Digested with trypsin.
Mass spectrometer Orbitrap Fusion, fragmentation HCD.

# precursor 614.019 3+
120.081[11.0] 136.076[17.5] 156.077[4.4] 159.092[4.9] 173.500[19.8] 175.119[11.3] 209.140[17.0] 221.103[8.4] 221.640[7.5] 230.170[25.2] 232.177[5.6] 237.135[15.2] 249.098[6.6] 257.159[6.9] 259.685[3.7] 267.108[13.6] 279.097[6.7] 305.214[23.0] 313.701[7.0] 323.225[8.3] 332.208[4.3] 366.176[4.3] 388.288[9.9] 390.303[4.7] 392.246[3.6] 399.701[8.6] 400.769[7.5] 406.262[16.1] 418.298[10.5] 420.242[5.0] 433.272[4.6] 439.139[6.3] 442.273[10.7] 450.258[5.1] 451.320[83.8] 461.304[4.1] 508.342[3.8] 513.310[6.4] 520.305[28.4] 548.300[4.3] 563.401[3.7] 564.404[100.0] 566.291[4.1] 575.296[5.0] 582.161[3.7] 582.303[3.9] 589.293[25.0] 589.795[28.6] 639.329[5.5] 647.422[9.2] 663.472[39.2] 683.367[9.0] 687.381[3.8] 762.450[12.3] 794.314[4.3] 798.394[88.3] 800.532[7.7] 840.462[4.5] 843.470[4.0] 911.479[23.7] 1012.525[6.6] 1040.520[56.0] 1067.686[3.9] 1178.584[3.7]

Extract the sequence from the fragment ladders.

Charge 3+ and m/z 614.019 put the neutral mass of the precursor at 1839.035 Da.

y series, read from the C-terminus, starting from water plus a proton (19.018):
y1 451.320: +432.302 = K(+304.21)
y2 564.404: +113.084 = L/I
y3 663.472: +99.068 = V
y4 800.532: +137.060 = H
Taking the last y ion from MH+ leaves 1039.51 = a gap, left open

b ladder from the N-terminus, baseline proton = 1.007:
b1 406.262: +405.255 = T with the terminal +304.21
b2 520.305: +114.043 = N
b3 683.367: +163.062 = Y
b4 798.394: +115.027 = D
b5 911.479: +113.085 = L/I
b6 1040.520: +129.041 = E

Matched peptide: [TMTpro]-TNYDIEHVIK[TMTpro]. Calculated mass: 1839.039 Da. The mass differences alone cannot distinguish L from I.

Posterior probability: 99%
Ion assignments:
| m/z | ion |
|---|---|
| 564.404 | y2 |
| 798.394 | b4 |
| 451.320 | y1 |
| 1040.520 | b6 |
| 663.472 | y3 |
| 589.795 | b7++ M+1 |
| 520.305 | b2 |
| 589.293 | b7++ |
| 911.479 | b5 |
| 305.214 | intact tag |
| 136.076 | Y immonium |
| 209.140 | int. HV-CO |
| 406.262 | b1 |
| 237.135 | int. HV |
| 267.108 | int. EH |
| 683.367 | b3 |
| 800.532 | y4 |
| 400.769 | y4++ |
| 279.097 | int. YD |
| 249.098 | int. EH-H2O |
| 1012.525 | a6 |
| 366.176 | int. EHV |